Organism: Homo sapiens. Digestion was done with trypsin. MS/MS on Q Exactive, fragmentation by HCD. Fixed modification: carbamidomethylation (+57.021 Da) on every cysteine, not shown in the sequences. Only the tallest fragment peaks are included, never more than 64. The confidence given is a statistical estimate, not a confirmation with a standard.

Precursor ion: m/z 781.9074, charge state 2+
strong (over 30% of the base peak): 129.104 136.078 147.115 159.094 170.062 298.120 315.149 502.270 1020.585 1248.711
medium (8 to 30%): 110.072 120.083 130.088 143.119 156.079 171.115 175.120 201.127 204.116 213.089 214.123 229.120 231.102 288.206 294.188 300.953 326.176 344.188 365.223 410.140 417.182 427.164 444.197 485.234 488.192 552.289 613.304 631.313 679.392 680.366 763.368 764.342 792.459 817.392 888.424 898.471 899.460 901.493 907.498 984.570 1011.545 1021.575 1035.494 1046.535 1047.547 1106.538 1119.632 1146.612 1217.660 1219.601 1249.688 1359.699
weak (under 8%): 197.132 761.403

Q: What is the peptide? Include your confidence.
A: ETIIAFAWEPNGSK
Confidence in the match: 99%

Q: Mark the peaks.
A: 147.115 (y1), 502.270 (y5), 631.313 (y6), 817.392 (y7), 888.424 (y8), 1035.494 (y9), 1106.538 (y10), 1219.601 (y11), 231.102 (b2), 344.188 (b3), 129.104 (y1-H2O), 130.088 (y1-NH3), 485.234 (y5-NH3), 613.304 (y6-H2O), 213.089 (b2-H2O), 326.176 (b3-H2O), 120.083 (imm. F), 159.094 (imm. W)